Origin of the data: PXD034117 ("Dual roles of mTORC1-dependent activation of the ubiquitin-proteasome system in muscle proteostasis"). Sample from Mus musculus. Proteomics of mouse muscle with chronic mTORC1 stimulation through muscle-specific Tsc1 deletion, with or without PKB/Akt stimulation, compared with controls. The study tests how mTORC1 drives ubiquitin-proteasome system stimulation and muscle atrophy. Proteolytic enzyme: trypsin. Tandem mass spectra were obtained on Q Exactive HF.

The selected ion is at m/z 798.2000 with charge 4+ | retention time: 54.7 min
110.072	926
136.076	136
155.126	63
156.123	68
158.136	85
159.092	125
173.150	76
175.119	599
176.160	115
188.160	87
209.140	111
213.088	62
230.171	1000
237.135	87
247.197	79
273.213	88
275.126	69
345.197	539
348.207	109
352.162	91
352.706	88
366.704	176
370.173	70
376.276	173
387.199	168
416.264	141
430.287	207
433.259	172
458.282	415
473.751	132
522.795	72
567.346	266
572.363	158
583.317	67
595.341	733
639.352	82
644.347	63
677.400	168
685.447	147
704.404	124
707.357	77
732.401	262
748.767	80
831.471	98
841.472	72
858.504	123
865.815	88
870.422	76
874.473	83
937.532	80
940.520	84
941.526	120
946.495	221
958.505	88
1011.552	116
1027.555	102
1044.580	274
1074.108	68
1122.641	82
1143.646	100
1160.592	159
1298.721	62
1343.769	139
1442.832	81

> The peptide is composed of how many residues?
Length: 21 residues.

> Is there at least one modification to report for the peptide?
Yes, it is modified: a TMT 6/10/11-plex tag on the N-terminus, a TMT 6/10/11-plex tag on K9 and a TMT 6/10/11-plex tag on K18.

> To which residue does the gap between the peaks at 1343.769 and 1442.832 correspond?
The peaks are 99.063 apart, matching valine (V) with residue mass 99.068.

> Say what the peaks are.
175.12  y1 +R
387.20  y3 +PD
858.50  y5 +NK(tmt)
1044.58  y6 +W
522.80  y6^2
1143.65  y7 +V
1343.77  y9 +SL
1442.83  y10 +V
677.40  y13^3 +K(tmt)TE
1122.64  y15^2 +VD
748.77  y15^3
865.82  y18^3 +HVD
345.20  b1 +(tmt)-D
458.28  b2 +L
595.34  b3 +H
732.40  b4 +H
366.70  b4^2
831.47  b5 +V
946.50  b6 +D
473.75  b6^2
1160.59  b8 +VD
874.47  b11^2 +K(tmt)TE
583.32  b11^3
370.17  y3-17
841.47  y5-17
1027.56  b7-18
430.29  a2
567.35  a3
704.40  a4
209.14  int(HV-28)
213.09  int(PD)
237.14  int(HV)
275.13  int(HH)
352.16  int(HVD)
572.36  int(VDK(tmt))
110.07  H immonium
159.09  W immonium
230.17  intact tag

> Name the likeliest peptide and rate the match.
1. (tmt)-DLHHVDVDK(tmt)TEVSLVWNK(tmt)PDR | 0.99

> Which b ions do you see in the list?
b1, b2, b3, b4, b5, b6, b8 and b11.

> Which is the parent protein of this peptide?
Titin (Ttn, A2ASS6), residues 19204 to 19224.